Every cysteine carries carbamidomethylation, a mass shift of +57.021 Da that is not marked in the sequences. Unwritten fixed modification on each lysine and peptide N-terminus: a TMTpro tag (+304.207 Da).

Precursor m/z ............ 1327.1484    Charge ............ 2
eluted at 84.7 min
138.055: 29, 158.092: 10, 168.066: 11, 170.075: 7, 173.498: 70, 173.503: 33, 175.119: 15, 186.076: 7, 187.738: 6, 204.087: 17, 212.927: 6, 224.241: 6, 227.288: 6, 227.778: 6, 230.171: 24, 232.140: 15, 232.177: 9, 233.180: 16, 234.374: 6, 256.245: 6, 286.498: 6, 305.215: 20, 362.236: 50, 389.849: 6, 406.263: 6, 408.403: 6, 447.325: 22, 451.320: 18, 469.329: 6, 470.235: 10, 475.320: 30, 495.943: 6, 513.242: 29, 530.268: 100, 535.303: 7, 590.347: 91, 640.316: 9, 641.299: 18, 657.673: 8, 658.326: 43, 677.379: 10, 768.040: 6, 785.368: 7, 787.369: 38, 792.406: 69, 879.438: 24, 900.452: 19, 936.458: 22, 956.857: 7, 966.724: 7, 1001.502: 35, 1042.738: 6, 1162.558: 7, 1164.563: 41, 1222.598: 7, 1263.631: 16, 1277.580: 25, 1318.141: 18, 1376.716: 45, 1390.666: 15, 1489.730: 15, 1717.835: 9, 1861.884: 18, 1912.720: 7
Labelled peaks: y1+ (175.12), y2+ (232.14), y5+ (530.27), y6+ (658.33), y7+ (787.37), y8+ (900.45), y9+ (1001.50), y10+ (1164.56), y11+ (1263.63), y12+ (1376.72), y15+ (1717.84), y17+ (1861.88), b1+ (362.24), b2+ (475.32), b3+ (590.35), b4+ (677.38), b5+ (792.41), b6+ (879.44), b7+ (936.46), b9+ (1162.56), b10+ (1277.58), b11+ (1390.67), b12+ (1489.73), y1-NH3+ (158.09), y5-NH3+ (513.24), y6-H2O+ (640.32), y6-NH3+ (641.30), a2+ (447.33), parent-H2O++ (1318.14), tag ion (305.22)
Proposed sequence: GIDSDSGPEDLVYTIEQPSNGR (prob. 99%)
Elemental formula: C106[13C]7H178N28[15N]2O43; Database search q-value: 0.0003; Source protein: Chondroitin sulfate proteoglycan 4 (Cspg4, Q00657); Location: 1503-1524; Organism: Rattus norvegicus; Residues the ladder does not order: P8-E9, P18-N20

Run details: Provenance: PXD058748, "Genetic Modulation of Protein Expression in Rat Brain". Source species: Rattus norvegicus. Sample details: material: whole brain. Digestion was done with trypsin. Run on Orbitrap Fusion, fragmented with HCD.